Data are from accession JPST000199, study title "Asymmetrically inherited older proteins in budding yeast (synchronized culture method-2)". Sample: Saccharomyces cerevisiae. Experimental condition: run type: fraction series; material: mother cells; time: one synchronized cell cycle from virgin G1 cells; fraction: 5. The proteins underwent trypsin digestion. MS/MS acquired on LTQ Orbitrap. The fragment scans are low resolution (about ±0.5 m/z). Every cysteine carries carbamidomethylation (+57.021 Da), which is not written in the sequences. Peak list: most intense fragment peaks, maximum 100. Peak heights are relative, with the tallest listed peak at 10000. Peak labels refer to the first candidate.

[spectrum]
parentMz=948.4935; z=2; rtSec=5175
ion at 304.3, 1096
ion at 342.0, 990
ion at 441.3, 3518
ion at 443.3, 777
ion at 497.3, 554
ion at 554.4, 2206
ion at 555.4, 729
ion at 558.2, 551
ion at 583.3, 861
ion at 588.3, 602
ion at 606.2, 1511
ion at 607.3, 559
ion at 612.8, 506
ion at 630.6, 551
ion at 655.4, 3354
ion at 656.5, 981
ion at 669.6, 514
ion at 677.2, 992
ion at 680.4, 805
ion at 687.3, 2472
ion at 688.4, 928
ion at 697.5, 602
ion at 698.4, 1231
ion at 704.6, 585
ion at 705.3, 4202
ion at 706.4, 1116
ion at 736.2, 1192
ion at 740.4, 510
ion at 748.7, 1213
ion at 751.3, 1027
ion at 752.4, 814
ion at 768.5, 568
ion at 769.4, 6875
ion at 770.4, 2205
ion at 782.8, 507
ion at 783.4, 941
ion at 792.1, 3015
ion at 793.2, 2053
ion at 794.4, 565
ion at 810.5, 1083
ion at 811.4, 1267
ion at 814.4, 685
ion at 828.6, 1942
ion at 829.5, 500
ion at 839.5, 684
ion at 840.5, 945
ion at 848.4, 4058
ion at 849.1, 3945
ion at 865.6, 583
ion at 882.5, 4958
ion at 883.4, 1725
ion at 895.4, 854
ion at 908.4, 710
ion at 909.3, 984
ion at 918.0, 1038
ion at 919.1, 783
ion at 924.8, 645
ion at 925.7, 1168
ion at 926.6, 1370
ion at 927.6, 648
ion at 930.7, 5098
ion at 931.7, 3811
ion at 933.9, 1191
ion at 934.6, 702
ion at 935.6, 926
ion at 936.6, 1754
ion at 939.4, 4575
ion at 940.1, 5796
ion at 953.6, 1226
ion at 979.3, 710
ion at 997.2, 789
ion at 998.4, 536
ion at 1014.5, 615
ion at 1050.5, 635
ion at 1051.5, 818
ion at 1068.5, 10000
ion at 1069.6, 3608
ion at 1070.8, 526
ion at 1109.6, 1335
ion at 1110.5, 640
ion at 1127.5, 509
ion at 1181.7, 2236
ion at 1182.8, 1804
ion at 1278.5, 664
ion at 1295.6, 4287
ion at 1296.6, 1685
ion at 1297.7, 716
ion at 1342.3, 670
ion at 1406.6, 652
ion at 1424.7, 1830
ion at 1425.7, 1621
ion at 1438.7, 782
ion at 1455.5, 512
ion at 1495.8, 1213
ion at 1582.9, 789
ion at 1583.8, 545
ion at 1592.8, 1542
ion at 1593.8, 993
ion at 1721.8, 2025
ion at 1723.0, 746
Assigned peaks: y2 304.3, y3 441.3, y4 554.4, y4 13C 555.4, b6-H2O 583.3, y5 655.4, y5 13C 656.5, a7 687.3, b7-NH3 698.4, y13++ 748.7, y6 769.4, y6 13C 770.4, y14++ 792.1, b8-H2O 810.5, b8-NH3 811.4, b8 828.6, b8 13C 829.5, y15++ 848.4, y7 882.5, y7 13C 883.4, y8-H2O 935.6, parent-H2O++ 939.4, y8 953.6, b10 1014.5, y9-H2O 1050.5, y9-NH3 1051.5, y9 1068.5, y9 13C 1069.6, b11-H2O 1109.6, b11-H2O 13C 1110.5, b11 1127.5, y10 1181.7, y10 13C 1182.8, y11 1295.6, y11 13C 1296.6, y12 1424.7, y12 13C 1425.7, b14-NH3 1438.7, y13 1495.8, y14 1582.9, y14 13C 1583.8, b15 1592.8, b15 13C 1593.8, b16 1721.8, b16 13C 1723.0
Suggested sequence: TVLSAENLDALNTLHER [very high, 99%]
Chemical formula: C80H134N24O29 | Calculated mass: 1894.9749 Da | Precursor error: -1.3 ppm | Explained intensity: 59% | Source protein: Putative mitochondrial carnitine O-acetyltransferase (YAT1, P80235) | Position in protein: 38-54 | Taxon: Saccharomyces cerevisiae | Neutral mass: 1894.972 Da | Stretches of unproven order: T1-V2